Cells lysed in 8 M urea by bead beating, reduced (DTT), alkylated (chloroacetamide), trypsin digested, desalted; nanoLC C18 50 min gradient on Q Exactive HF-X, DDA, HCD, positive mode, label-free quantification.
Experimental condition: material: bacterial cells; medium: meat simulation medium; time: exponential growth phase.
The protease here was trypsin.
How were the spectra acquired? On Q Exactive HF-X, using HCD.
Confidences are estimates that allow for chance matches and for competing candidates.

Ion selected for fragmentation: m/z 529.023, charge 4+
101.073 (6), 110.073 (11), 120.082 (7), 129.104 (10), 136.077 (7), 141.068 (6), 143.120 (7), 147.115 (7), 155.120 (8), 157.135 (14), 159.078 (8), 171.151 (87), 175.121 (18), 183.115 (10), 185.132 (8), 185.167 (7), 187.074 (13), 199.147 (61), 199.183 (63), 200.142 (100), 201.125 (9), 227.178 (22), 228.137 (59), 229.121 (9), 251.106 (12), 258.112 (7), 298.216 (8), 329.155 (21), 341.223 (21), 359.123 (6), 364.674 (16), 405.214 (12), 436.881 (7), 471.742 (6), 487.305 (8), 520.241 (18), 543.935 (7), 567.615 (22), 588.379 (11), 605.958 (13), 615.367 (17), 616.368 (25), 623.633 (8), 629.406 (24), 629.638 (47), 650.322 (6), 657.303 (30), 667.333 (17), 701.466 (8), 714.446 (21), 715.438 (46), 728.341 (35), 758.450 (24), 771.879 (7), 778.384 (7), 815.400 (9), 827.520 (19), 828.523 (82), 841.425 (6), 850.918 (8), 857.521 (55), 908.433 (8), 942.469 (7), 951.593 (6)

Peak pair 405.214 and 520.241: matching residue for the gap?
Spacing 115.027 -> aspartate (D), residue mass 115.027.

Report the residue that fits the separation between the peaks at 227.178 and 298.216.
Spacing 71.038 -> alanine (A), residue mass 71.037.

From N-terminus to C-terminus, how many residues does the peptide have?
19 residues.

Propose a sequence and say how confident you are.
ILADASDKDLETIAHDTER (99%)

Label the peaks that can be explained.
y1 +R (175.121); y3 +TE (405.214); y4 +D (520.241); y5 +H (657.303); y5 2+ (329.155); y6 +A (728.341); y6 2+ (364.674); y7 +I (841.425); y8 +T (942.469); y8 2+ (471.742); y11 2+ +DLE (650.322); y13 2+ +DK (771.879); y14 2+ +S (815.400); y14 3+ (543.935); y15 2+ +A (850.918); y15 3+ (567.615); y16 2+ +D (908.433); y16 3+ (605.958); y17 3+ +A (629.638); y18 3+ +L (667.333); b2 +IL (227.178); b3 +A (298.216); a2 (199.183); int ADA (258.112); Imm-H (110.073)
Further peaks fit a co-eluting peptide: NIIVQAIQR (2+), giving b2 (228.137); b3 (341.223); y4 (487.305); y5 (615.367); y7 (827.520)